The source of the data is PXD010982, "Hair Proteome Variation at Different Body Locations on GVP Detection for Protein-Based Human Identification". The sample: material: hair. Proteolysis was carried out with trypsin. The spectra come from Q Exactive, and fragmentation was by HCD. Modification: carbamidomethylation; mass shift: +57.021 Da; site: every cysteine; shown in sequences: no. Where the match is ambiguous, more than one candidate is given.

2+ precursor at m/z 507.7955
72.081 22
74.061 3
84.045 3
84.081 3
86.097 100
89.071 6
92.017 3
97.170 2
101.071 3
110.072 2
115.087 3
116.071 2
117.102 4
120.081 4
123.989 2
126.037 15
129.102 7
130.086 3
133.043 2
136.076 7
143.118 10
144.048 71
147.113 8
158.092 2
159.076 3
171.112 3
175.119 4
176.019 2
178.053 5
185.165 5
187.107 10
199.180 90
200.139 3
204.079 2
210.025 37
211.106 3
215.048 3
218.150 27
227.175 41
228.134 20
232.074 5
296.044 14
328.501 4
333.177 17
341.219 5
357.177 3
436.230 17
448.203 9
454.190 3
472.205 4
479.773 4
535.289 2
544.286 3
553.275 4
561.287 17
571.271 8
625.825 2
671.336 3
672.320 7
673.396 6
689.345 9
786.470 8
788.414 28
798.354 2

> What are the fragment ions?
147.113 -> y1 +K; 218.150 -> y2 +A; 333.177 -> y3 +N[Deamidated]; 448.203 -> y4 +D; 561.287 -> y5 +I; 689.345 -> y6 +Q; 788.414 -> y7 +V; 227.175 -> b2 +LI; 129.102 -> y1-H2O; 130.086 -> y1-NH3; 200.139 -> y2-H2O; 671.336 -> y6-H2O; 672.320 -> y6-NH3; 199.180 -> a2; 228.134 -> int VQ; 341.219 -> int IVQ; 357.177 -> int QID; 472.205 -> int QIDN[Deamidated]; 72.081 -> imm. V; 84.045 -> imm. Q-NH3; 84.081 -> imm. K-NH3; 86.097 -> imm. L/I; 101.071 -> imm. Q

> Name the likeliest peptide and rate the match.
LIVQIDN[Deamidated]AK (firm, 99%)

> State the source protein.
Keratin, type I cuticular Ha7 (KRT37, O76014), residues 175 to 183; the same sequence is also encoded elsewhere (other genes: 1).

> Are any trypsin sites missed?
Missed sites: 0.

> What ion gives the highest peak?
Ion imm. L/I is the peak at m/z 86.097: the immonium ion of leucine or isoleucine.